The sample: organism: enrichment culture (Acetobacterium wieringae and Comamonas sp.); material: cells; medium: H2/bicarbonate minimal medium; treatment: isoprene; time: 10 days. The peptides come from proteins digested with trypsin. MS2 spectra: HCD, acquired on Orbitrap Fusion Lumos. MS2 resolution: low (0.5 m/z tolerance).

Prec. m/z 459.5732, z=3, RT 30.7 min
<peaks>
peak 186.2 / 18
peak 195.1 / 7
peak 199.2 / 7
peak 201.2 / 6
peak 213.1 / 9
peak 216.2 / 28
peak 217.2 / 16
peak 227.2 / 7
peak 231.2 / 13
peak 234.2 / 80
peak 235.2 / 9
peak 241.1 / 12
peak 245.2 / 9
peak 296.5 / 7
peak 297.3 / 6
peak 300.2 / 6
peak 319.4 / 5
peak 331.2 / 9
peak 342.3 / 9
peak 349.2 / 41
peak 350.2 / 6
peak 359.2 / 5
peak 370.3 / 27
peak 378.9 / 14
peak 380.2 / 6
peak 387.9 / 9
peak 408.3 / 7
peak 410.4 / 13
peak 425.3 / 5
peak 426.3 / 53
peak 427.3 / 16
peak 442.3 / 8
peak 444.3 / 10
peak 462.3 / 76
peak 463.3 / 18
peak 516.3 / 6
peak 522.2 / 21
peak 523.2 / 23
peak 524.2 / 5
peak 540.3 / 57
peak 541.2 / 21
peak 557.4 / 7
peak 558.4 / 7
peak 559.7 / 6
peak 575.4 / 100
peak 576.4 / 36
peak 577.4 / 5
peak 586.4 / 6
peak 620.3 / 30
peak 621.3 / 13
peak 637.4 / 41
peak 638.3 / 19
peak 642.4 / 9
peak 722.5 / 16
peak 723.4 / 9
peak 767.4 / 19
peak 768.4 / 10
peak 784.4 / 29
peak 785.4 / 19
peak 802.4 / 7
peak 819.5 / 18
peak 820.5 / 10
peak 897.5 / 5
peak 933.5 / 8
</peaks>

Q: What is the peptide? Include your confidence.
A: EEGKNPFILDSK
Certainty: almost certain, 99%

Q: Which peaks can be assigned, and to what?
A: 216.2 [y2-H2O], 231.2 [a2], 234.2 [y2], 241.1 [b2-H2O], 319.4 [b6-H2O++], 331.2 [y3-H2O], 349.2 [y3], 350.2 [y3 iso1], 410.4 [y7++], 426.3 [b4-H2O], 444.3 [b4], 462.3 [y4], 463.3 [y4 iso1], 540.3 [b5-H2O], 557.4 [y5-H2O], 575.4 [y5], 576.4 [y5 iso1], 637.4 [b6-H2O], 638.3 [b6-H2O iso1], 722.5 [y6], 723.4 [y6 iso1], 784.4 [b7-H2O], 785.4 [b7-H2O iso1], 802.4 [b7], 819.5 [y7], 820.5 [y7 iso1], 897.5 [b8-H2O], 933.5 [y8]

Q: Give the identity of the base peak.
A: Identity of m/z 575.4: y5 - the last 5 residues (ILDSK), charge 1+.

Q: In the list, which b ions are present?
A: b4 and b7.